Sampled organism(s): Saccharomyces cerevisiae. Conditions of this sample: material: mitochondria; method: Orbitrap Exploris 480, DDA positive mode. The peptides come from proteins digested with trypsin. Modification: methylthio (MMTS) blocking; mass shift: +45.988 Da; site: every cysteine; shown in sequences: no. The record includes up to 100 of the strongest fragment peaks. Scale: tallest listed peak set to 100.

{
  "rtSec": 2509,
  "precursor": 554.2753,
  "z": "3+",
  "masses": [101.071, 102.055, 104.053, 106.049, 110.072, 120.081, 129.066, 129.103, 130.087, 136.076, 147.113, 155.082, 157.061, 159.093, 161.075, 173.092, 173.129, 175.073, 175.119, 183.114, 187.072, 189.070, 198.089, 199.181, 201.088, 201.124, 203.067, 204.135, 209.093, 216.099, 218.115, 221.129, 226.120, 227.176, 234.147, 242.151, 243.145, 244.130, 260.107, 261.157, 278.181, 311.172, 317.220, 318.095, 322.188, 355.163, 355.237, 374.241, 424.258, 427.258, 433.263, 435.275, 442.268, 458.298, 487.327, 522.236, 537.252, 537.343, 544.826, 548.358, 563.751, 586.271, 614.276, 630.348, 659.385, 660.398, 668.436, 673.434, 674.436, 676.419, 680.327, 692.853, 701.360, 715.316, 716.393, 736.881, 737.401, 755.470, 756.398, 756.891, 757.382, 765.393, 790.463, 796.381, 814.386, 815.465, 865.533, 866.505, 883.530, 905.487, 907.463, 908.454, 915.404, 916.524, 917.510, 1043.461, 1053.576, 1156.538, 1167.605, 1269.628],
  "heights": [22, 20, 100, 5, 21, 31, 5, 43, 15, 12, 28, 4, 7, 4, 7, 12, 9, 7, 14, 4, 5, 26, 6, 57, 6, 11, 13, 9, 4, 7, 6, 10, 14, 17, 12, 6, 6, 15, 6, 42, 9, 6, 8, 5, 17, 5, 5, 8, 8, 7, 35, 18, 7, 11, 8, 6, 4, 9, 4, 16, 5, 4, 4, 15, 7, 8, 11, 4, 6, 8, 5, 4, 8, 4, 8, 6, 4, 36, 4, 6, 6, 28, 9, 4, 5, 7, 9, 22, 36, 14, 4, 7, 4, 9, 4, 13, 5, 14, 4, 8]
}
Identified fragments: 147.11: y1+ | 261.16: y2+ | 374.24: y3+ | 487.33: y4+ | 716.39: y6+ | 815.47: y7+ | 1053.58: y9+ | 701.36: y12++ | 736.88: y13++ | 765.39: y14++ | 189.07: b2+ | 260.11: b3+ | 129.10: y1-H2O+ | 130.09: y1-NH3+ | 243.15: y2-H2O+ | 244.13: y2-NH3+ | 692.85: y12-NH3++ | 161.08: a2+ | 198.09: internal-GAS-H2O | 216.10: internal-GAS | 104.05: imm. M | 110.07: imm. H | 120.08: imm. F
Proposed sequence: MGASFNHTVNDLINK 99%
Bond coverage: 10 of 14
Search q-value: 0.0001
Source protein: Ribosome-releasing factor 2, mitochondrial (MEF2, P39677)
Residues: 170-184
Neutral mass: 1659.804 Da